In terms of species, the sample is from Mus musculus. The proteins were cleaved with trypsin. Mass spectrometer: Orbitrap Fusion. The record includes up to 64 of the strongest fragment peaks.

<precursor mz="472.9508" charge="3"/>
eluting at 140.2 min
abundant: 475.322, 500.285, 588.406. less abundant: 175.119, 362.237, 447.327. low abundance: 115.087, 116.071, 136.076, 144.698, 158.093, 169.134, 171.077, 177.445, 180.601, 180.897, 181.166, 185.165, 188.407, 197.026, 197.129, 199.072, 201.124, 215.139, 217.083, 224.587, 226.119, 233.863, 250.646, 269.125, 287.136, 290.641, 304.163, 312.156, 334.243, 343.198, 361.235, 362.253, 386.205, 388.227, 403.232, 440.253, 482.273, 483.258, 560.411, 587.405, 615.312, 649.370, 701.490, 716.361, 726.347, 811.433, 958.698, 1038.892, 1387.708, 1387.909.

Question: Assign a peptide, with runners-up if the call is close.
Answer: (+304.21)-GLLLTDPVER
Assignment confidence: 99%

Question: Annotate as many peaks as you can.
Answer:
175.119 y_1
304.163 y_2
403.232 y_3
500.285 y_4
250.646 y_4^2
615.312 y_5
716.361 y_6
362.237 b_1
475.322 b_2
588.406 b_3
701.490 b_4
158.093 y_1-NH3
287.136 y_2-NH3
386.205 y_3-NH3
482.273 y_4-H2O
483.258 y_4-NH3
811.433 y_7-H2O
334.243 a_1
447.327 a_2
560.411 a_3
169.134 internal-PV-CO
197.129 internal-PV
199.072 internal-TD-H2O
215.139 internal-LT
217.083 internal-TD
312.156 internal-DPV

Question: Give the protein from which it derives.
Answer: Golgin subfamily A member 7B (GOLGA7B, Q9D428), residues 118 to 127.

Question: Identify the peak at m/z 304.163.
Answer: The ion y_2 gives the peak at m/z 304.163; it corresponds to the last 2 residues (ER), charge 1+.